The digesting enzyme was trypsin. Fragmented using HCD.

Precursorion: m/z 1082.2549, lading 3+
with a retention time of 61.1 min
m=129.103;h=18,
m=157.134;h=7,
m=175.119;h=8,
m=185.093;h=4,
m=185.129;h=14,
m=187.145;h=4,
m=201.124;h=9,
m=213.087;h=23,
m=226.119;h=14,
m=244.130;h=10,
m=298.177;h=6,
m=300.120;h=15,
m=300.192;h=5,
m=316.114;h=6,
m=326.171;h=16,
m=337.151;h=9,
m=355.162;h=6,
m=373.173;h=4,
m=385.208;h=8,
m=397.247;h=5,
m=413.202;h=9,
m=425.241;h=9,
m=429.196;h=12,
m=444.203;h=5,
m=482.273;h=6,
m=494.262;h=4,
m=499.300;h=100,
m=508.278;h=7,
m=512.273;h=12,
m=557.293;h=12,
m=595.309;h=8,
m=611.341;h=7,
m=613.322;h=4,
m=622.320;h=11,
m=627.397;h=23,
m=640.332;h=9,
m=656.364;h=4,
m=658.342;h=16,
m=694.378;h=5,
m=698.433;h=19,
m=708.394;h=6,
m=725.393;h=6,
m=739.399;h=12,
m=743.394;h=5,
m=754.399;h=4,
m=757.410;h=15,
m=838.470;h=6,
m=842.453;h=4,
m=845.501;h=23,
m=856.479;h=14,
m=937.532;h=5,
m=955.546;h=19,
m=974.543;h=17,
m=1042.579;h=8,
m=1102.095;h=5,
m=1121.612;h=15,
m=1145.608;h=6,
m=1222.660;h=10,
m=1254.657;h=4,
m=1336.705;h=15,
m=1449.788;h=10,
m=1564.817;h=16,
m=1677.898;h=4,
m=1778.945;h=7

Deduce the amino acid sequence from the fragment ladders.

The uncharged mass of the precursor at m/z 1082.2549 (3+) is 3243.743 Da.

Take water plus a proton (19.018) as the start and read the y series from the C-terminus:
y1 175.119: +156.101 = R
y? 499.300: +324.181 = residues not identified by this step
y? 627.397: +128.097 = K
y? 698.433: +71.036 = A
y? 845.501: +147.068 = F
y? 974.543: +129.042 = E
y? 1121.612: +147.069 = F
y? 1222.660: +101.048 = T
y? 1336.705: +114.045 = N
y? 1449.788: +113.083 = L/I
y? 1564.817: +115.029 = D
y? 1677.898: +113.081 = L/I
y? 1778.945: +101.047 = T
What is left from the last y ion to MH+: 1465.81 = residues not identified by this step

b-ion series, N-terminus onward, starting at 1.007 (a proton):
b2 185.129: +184.122 = a gap consistent with A + L/I
b4 429.196: +244.067 = a gap consistent with D + E
b5 557.293: +128.097 = K
b6 658.342: +101.049 = T
b7 757.410: +99.068 = V
b8 856.479: +99.069 = V
b9 955.546: +99.067 = V
b10 1042.579: +87.033 = S
b12 1254.657: +212.078 = a gap consistent with D + P

From b 1254.657, y 1778.945 and the neutral mass: 212.16 = a gap consistent with L/I + V

Sequence with mass gaps: <184.122><244.067>KTVVVS<212.078><212.16>TLDLNTFEFAK<324.181>R. L stands for leucine or isoleucine, which have the same mass.

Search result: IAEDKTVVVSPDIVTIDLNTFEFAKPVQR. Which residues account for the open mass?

Gap 184.122 -> IA (184.121)
Gap 244.067 -> ED (244.070)
Gap 212.078 -> PD (212.080)
Gap 212.16 -> IV (212.152)
Gap 324.181 -> PVQ (324.180)
The whole peptide comes to 3243.739 Da, against 3243.743 measured.

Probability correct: 99%
Peak annotations: 157.134 a2, 175.119 y1, 185.093 internal SP, 185.129 b2, 201.124 internal TV, 213.087 internal PD, 244.130 internal DK, 300.120 internal SPD, 300.192 internal TVV, 316.114 internal AED, 326.171 internal PDI, 355.162 internal EDK-H2O, 373.173 internal EDK, 413.202 internal SPDI, 425.241 internal PDIV, 429.196 b4, 482.273 y4-NH3, 499.300 y4, 557.293 b5, 627.397 y5, 640.332 b6-H2O, 658.342 b6, 698.433 y6, 725.393 y12++, 739.399 b7-H2O, 757.410 b7, 838.470 b8-H2O, 845.501 y7, 856.479 b8, 937.532 b9-H2O, 955.546 b9, 974.543 y8, 1042.579 b10, 1102.095 y19++, 1121.612 y9, 1145.608 y20++, 1222.660 y10, 1254.657 b12, 1336.705 y11, 1449.788 y12, 1564.817 y13, 1677.898 y14, 1778.945 y15